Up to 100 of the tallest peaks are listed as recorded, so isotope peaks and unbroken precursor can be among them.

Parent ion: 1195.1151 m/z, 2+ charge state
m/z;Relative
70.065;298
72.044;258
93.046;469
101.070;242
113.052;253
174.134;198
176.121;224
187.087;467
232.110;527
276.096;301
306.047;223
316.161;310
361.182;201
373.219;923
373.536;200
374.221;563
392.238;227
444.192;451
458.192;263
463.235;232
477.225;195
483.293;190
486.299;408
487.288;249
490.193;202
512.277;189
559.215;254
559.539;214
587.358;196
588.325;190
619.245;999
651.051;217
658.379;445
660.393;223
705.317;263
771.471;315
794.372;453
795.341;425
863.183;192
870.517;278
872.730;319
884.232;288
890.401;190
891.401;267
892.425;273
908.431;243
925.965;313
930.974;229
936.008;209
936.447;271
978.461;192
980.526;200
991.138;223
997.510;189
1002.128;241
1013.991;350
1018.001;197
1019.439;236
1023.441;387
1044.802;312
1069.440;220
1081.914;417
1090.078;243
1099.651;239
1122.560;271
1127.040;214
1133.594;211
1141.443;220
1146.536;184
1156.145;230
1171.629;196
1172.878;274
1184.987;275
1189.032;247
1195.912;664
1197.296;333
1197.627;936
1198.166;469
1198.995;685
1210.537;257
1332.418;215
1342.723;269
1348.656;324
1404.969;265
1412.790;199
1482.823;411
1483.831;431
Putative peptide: AAAFDGNFIAANQIDVLATLPTR
Estimated confidence: 90%
Modified residues: none | Formula: C107H169N29O33 | Theoretical neutral mass: 2388.2438 Da | Share of listed intensity explained: 16% | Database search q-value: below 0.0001 | Source protein: Large ribosomal subunit protein uL10 (rplJ, Q88QP3) | Protein positions: 110-132 | Species: Pseudomonas putida | Order not shown by the fragments: A1-F4, D5-I9, A11-V16, P21-R23
Fragment annotation: 373.219: y3 | 486.299: y4 | 587.358: y5 | 658.379: y6 | 771.471: y7 | 1482.823: y14 | 361.182: b4 | 978.461: b10 | 890.401: b9-NH3 | 1146.536: b12-NH3 | 70.065: immonium P | 101.070: immonium Q | 1483.831: y14+i

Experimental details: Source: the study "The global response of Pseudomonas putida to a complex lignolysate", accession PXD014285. The sample under study is from Pseudomonas putida KT2440. The sample: strain: KT2440; material: cell pellet; time: 10 hours. The protease here was trypsin. Measured on 6550 iFunnel Q-TOF LC/MS.